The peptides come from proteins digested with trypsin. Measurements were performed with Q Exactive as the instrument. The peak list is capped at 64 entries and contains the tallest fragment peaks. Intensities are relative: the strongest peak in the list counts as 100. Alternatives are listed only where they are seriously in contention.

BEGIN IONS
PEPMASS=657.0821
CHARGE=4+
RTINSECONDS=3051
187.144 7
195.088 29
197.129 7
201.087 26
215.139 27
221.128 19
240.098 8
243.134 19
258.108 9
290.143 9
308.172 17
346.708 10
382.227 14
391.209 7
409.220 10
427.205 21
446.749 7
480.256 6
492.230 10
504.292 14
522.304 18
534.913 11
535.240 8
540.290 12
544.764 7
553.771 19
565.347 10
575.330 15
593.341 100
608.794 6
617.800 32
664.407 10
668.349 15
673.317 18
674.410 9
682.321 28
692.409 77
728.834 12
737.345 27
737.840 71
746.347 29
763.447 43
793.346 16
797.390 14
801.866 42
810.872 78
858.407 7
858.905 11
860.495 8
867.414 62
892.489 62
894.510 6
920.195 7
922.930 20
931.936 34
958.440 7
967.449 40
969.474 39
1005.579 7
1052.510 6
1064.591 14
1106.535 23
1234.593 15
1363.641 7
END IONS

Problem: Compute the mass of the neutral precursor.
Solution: 2624.299 Da, found by subtracting 1.00728 from the m/z and multiplying the difference by 4.

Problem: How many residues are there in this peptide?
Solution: 24 residues long.

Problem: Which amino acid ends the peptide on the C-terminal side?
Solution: Arginine (R)

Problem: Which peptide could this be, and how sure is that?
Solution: GHLTLAVAELEQEGAHTAEQLHDR
Certainty: 99%

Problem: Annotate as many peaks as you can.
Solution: 593.341 b6, 810.872 y14²⁺, 692.409 b7, 737.840 y13-NH3²⁺, 867.414 y15²⁺, 892.489 b9, 763.447 b8, 801.866 y14-H2O²⁺, 967.449 y17²⁺, 969.474 y8, 931.936 y16²⁺, 617.800 y11²⁺, 195.088 b2, 746.347 y13²⁺, 682.321 y12²⁺, 215.139 internal LT, 737.345 y13-H2O²⁺, 201.087 internal AE, 1106.535 y9, 427.205 y3, 922.930 y16-H2O²⁺, 243.134 internal EL, 553.771 y9²⁺, 673.317 y12-H2O²⁺, 522.304 b5, 308.172 b3, 668.349 y5, 575.330 b6-H2O, 1234.593 y11, 797.390 y6, 504.292 b5-H2O, 382.227 b8²⁺, 540.290 y4, 858.905 y15-NH3²⁺, 664.407 a7, 409.220 b4, 346.708 b7²⁺, 565.347 a6, 290.143 y2, 258.108 internal EQ, 240.098 internal EQ-H2O, 544.764 y9-H2O²⁺, 1005.579 b10, 187.144 internal LT-CO, 391.209 b4-H2O, 197.129 internal LT-H2O, 958.440 y17-H2O²⁺, 858.407 y15-H2O²⁺, 446.749 b9²⁺, 1363.641 y12, 608.794 y11-H2O²⁺, 1052.510 y19²⁺